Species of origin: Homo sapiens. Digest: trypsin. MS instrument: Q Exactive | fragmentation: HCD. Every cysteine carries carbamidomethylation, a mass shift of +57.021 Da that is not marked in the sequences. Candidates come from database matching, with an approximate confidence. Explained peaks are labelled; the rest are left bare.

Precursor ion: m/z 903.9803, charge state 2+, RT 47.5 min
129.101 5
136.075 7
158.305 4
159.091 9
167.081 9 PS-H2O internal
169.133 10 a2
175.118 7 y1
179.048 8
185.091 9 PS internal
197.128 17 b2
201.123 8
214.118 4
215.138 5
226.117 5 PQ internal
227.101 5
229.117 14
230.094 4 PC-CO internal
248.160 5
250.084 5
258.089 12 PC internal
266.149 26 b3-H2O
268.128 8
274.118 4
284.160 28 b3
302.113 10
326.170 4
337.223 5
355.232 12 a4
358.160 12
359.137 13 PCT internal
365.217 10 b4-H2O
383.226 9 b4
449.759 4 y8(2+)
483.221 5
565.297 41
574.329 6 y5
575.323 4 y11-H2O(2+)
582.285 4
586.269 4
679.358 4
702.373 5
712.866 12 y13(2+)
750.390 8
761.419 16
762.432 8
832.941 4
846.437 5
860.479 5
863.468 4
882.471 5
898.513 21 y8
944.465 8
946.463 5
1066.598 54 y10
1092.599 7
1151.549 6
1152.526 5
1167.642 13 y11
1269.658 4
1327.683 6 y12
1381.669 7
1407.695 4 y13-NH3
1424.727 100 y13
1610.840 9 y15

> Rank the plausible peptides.
VPSVPCTPAPQVGTQIR, 0.99

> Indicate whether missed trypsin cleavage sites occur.
None present.